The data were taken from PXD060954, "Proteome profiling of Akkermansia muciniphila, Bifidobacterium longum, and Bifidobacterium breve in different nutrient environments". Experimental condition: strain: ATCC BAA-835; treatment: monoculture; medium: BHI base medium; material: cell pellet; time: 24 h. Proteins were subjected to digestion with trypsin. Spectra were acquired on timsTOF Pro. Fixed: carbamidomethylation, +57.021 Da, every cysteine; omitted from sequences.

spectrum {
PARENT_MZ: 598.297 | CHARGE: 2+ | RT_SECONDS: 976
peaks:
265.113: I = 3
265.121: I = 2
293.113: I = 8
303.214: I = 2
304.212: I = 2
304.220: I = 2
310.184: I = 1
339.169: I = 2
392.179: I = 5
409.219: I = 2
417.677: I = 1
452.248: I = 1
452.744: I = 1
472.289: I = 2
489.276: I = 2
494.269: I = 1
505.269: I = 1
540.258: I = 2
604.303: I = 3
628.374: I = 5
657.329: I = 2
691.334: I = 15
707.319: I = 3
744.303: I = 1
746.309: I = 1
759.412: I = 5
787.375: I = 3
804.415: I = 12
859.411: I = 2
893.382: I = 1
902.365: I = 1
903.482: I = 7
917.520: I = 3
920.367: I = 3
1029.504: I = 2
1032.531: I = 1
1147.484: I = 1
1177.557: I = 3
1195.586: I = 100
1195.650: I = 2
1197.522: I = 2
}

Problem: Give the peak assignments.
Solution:
| m/z | ion |
|---|---|
| 303.214 | y2 +KR |
| 489.276 | y4 +AD |
| 604.303 | y5 +D |
| 691.334 | y6 +S |
| 804.415 | y7 +L |
| 903.482 | y8 +V |
| 452.248 | y8 2+ |
| 1032.531 | y9 +E |
| 293.113 | b2 +YE |
| 392.179 | b3 +V |
| 505.269 | b4 +L |
| 707.319 | b6 +SD |
| 893.382 | b8 +AD |
| 265.121 | a2 |
| 1195.586 | parent |

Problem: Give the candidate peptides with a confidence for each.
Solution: YEVLSDADKR [very strong]

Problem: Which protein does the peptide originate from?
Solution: Chaperone protein DnaJ (dnaJ, B2UL09), residues 54 to 63.

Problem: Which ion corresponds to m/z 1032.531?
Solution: For m/z 1032.531, the assignment is y9: the last 9 residues (EVLSDADKR), charge 1+.

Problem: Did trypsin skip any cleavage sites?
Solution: After K9; 1 in total.

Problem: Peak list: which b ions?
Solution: b2, b3, b4, b6 and b8.